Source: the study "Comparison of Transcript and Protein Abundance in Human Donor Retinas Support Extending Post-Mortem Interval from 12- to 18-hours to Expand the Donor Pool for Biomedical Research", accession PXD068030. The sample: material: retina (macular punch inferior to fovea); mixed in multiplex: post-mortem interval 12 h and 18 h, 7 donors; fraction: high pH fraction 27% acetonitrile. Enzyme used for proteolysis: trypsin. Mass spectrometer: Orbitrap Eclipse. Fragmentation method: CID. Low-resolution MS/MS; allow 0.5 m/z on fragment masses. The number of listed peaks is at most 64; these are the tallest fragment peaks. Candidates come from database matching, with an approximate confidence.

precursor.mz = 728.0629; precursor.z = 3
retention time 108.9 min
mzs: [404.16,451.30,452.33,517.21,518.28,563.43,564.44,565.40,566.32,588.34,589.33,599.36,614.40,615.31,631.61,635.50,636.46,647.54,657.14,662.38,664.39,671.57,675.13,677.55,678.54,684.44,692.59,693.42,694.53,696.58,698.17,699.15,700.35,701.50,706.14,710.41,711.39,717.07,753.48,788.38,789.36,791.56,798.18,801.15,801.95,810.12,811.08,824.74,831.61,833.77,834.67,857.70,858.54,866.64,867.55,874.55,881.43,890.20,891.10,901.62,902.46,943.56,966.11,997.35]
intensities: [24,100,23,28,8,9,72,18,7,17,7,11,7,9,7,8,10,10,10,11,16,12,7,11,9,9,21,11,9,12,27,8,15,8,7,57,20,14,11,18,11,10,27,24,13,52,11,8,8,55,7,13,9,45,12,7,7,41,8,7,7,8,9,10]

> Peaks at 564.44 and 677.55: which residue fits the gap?
The difference is 113.11, which corresponds to leucine or isoleucine (L/I), residue mass 113.08.

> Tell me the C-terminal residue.
Lysine, symbol K.

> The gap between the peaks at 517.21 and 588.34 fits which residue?
Difference 71.13, in line with alanine (A) (residue mass 71.04).

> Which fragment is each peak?
451.30  y1
564.44  y2
833.77  y13^2
810.12  b15^2
866.64  b16^2
890.20  y14^2
517.21  b4
798.18  y12^2
698.17  y10^2
404.16  b3
452.33  y1 isotope
565.40  y2 isotope
788.38  b7
588.34  b5
696.58  b13^2
789.36  b7 isotope
677.55  y3
753.48  b14^2
997.35  y16^2
791.56  y4
518.28  b4 isotope
589.33  b5 isotope

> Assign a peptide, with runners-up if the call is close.
(+42.01)-M(+15.99)DVLAEANGTFALNLLK(+304.21) - secure, 99%

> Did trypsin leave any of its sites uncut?
No.

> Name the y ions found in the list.
y1, y2, y3, y4, y10, y12, y13, y14 and y16.